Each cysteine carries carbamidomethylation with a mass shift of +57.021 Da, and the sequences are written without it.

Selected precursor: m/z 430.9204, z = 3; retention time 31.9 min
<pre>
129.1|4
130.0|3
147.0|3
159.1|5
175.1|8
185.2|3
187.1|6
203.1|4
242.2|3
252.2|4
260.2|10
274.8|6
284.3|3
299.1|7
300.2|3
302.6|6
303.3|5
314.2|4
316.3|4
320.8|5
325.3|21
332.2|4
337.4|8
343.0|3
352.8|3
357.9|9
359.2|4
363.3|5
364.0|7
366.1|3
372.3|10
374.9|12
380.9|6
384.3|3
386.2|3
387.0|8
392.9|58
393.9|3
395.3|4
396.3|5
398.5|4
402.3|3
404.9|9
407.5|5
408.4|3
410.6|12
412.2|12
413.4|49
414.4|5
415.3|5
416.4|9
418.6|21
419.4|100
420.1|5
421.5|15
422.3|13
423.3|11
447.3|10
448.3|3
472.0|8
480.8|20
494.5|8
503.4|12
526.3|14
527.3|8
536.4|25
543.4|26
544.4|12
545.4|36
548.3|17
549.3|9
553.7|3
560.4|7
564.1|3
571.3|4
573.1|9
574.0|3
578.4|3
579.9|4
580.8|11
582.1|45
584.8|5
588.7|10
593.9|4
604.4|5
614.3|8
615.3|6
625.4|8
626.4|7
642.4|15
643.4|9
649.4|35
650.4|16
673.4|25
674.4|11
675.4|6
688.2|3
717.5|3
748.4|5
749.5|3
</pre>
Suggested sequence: KGMLLVTTDGKK
Est. probability: 99%
PTMs: none
Elemental formula: C56H103N15O17S
Monoisotopic mass: 1289.7377 Da
Error: +1.3 ppm
Protein's organism: Staphylococcus aureus
Observed mass: 1289.739 Da
Residues the ladder does not order: G2-L5, G10-K12
Assigned peaks: 582.1 y11^2, 649.4 y6, 543.4 b5, 325.3 y6^2, 548.3 y5, 650.4 y6 iso1, 642.4 b6, 526.3 b5-17, 544.4 b5 iso1, 412.2 b4-18, 374.9 y7^2, 447.3 y4, 372.3 b7^2, 573.1 b11^2 or y11-18^2, 549.3 y5 iso1, 748.4 y7, 332.2 y3, 749.5 y7 iso1, 448.3 y4 iso1

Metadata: Species: Staphylococcus aureus subsp. aureus str. Newman. The proteins underwent trypsin digestion. These are CID spectra. Low-resolution MS/MS; allow 0.5 m/z on fragment masses.